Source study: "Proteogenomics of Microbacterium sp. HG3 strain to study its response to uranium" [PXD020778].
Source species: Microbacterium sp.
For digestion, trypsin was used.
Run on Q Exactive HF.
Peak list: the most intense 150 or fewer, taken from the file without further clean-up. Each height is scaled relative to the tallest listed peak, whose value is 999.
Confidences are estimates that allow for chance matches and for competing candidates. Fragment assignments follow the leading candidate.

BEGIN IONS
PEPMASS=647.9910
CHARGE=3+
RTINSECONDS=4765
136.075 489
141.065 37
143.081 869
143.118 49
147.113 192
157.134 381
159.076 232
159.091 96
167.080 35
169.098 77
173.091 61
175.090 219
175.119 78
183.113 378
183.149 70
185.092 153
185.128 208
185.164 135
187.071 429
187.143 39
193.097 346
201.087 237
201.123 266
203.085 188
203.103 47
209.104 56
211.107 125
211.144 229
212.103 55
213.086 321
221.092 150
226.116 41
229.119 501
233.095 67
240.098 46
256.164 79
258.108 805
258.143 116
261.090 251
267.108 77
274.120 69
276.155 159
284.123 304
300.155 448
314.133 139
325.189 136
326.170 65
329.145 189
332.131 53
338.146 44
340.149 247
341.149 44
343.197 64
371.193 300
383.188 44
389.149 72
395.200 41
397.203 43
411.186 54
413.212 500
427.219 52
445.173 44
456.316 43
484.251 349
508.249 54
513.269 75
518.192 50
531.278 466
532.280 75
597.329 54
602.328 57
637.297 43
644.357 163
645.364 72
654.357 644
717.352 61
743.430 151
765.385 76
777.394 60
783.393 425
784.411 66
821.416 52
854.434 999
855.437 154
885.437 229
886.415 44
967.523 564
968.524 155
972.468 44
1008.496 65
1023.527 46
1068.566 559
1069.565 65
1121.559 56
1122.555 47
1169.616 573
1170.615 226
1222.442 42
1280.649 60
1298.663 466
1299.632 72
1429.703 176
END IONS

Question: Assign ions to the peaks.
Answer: 147.113: y1+, 276.155: y2+, 413.212: y3+, 484.251: y4+, 597.329: y5+, 654.357: y6+, 783.393: y7+, 854.434: y8+, 967.523: y9+, 1068.566: y10+, 1169.616: y11+, 1298.663: y12+, 1429.703: y13+, 143.081: b2+, 256.164: b3+, 371.193: b4+, 513.269: b6+, 258.143: y2-H2O+, 395.200: y3-H2O+, 765.385: y7-H2O+, 1280.649: y12-H2O+, 777.394: y15-H2O++, 343.197: a4+, 157.134: int AL-CO, 159.076: int DA-CO, 173.091: int AE-CO, 175.090: int AM-CO, 185.092: int TT-H2O, 185.128: int AL, 187.071: int DA, 201.087: int AE, 201.123: int LD-CO, 203.085: int AM, 203.103: int TT, 209.104: int AH, 229.119: int LD, 233.095: int ME-CO, 258.108: int DAA, 261.090: int ME, 267.108: int HE, 274.120: int AAM, 300.155: int ALD, 338.146: int AHE, 389.149: int DAAM, 855.437: y8+ M+1, 968.524: y9+ M+1, 1069.565: y10+ M+1, 1170.615: y11+ M+1

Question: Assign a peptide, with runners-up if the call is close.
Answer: AALDAAMETTLAEGLAHEK
Conf.: 99%

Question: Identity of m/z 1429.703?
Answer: m/z 1429.703 is y13+: the last 13 residues (METTLAEGLAHEK), charge 1+.

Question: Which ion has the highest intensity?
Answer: The m/z 854.434 peak is y8+, meaning the last 8 residues (AEGLAHEK), charge 1+.

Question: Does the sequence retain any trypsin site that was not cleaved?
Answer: There are none.